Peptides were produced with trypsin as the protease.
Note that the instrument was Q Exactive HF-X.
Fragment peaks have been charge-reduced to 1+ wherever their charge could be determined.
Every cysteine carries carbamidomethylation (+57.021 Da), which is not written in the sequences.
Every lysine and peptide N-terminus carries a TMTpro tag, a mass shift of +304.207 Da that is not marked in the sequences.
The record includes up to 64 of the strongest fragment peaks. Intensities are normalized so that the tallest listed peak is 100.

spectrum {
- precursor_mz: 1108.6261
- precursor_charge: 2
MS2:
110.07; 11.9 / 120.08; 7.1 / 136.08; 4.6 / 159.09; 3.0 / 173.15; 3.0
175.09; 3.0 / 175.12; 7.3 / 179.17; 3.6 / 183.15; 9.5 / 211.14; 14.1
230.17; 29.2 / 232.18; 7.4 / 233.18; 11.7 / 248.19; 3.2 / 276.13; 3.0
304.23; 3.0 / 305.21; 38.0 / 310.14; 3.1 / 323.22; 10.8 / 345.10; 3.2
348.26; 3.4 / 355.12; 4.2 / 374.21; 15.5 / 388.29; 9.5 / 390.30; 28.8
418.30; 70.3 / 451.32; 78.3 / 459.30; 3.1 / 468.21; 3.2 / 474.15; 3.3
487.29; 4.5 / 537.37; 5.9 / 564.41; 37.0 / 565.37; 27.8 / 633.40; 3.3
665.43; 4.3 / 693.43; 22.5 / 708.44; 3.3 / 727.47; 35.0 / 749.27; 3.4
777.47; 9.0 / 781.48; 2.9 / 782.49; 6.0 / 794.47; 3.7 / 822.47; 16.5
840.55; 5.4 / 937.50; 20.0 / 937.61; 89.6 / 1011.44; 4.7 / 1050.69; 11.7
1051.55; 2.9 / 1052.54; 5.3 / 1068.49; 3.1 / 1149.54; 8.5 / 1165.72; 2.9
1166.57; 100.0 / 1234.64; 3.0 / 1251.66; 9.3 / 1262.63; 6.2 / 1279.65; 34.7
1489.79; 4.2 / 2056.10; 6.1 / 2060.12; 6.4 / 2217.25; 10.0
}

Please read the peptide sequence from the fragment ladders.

In neutral form, the 2+ precursor at m/z 1108.6261 has a mass of 2215.238 Da.

From the C-terminus, the y series, with water plus one proton (19.018) as its origin:
y1 451.32: +432.30 = K(+304.21)
y2 564.41: +113.09 = L/I
y3 727.47: +163.06 = Y
y4 840.55: +113.08 = L/I
y5 937.61: +97.06 = P
y6 1050.69: +113.08 = L/I
y7 1165.72: +115.03 = D
Whole peptide (MH+) minus the last y ion: 1050.52 = a stretch of undetermined residues

Here is the b series, read from the N-terminus and starting from a proton (1.007):
b1 418.30: +417.29 = L/I with the terminal +304.21
b2 565.37: +147.07 = F
b3 693.43: +128.06 = Q
b4 822.47: +129.04 = E
b5 937.50: +115.03 = D
b7 1166.57: +229.07 = possibly D + N (order not shown)
b8 1279.65: +113.08 = L/I
b10 1489.79: +210.14 = possibly L/I + P (order not shown)
(MH+ - H2O) less the final b ion: 708.44 = a stretch of undetermined residues

Joining the ladders at b 937.50 and y 1165.72: 114.03 = N

The matching peptide is LFQEDNDIPLYLK; 2215.239 Da is its calculated mass. Caveat: nothing in these steps tells L from I.

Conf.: 99%
Explained peaks: b7 1166.57; y5 937.61; y1 451.32; b1 418.30; tag ion 305.21; y2 564.41; y3 727.47; b8 1279.65; a1 390.30; b2 565.37; b3 693.43; b5 937.50; b4 822.47; internal PLY 374.21; internal IP 211.14; y6 1050.69; internal IP-28 183.15; a8 1251.66; b7-17 1149.54; immonium F 120.08; b8-17 1262.63; a2 537.37; y4 840.55; immonium Y 136.08; internal IPLY 487.29; a3 665.43; b10 1489.79; a4 794.47; internal EDND 474.15; internal DND 345.10; internal FQ 276.13; y7 1165.72